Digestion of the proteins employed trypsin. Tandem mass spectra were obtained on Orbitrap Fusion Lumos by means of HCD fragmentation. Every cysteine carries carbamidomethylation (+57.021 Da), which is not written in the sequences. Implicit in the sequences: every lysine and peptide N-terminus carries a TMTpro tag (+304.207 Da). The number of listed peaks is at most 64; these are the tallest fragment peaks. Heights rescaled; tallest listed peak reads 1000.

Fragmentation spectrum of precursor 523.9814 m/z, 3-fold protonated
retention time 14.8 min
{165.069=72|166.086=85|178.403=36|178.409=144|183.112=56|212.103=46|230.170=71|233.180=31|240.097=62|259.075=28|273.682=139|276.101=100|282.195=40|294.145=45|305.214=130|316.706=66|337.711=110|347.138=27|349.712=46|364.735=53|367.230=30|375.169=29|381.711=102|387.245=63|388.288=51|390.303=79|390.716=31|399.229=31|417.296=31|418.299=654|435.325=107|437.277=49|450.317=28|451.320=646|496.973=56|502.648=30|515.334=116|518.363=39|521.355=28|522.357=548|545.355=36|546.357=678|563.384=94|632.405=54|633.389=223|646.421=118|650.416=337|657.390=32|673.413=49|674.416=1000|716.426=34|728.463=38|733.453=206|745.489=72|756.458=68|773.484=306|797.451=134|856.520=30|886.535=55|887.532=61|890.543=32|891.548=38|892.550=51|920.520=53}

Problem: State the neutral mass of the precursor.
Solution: In daltons, 1568.922, from (m/z − 1.00728) × 3.

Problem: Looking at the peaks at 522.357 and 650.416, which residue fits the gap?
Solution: A gap of 128.059 fits glutamine (Q), residue mass 128.059.

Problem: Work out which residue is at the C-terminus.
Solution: Residue: lysine (K).

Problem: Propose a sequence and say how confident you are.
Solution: LQQVM(ox)QAK
Conf.: 99%

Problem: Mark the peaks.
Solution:
| m/z | ion |
|---|---|
| 276.101 | M(ox)Q internal |
| 305.214 | whole tag |
| 347.138 | M(ox)QA internal |
| 367.230 | y(4)-CH4SO++ |
| 375.169 | QVM(ox) internal |
| 390.303 | a(1) |
| 390.716 | y(4)-NH3++ |
| 399.229 | y(4)++ |
| 418.299 | b(1) |
| 451.320 | y(1) |
| 502.648 | precursor-CH4SO+++ |
| 518.363 | a(2) |
| 522.357 | y(2) |
| 546.357 | b(2) |
| 632.405 | y(3)-H2O |
| 633.389 | y(3)-NH3 |
| 646.421 | a(3) |
| 650.416 | y(3) |
| 657.390 | b(3)-NH3 |
| 674.416 | b(3) |
| 733.453 | y(4)-CH4SO |
| 745.489 | a(4) |
| 756.458 | b(4)-NH3 |
| 773.484 | b(4) |
| 797.451 | y(4) |
| 856.520 | b(5)-CH4SO |
| 920.520 | b(5) |

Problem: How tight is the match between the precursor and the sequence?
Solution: Taking 523.9808 as the calculated m/z, the error equals +1.2 ppm.

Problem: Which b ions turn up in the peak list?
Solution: b1, b2, b3, b4 and b5.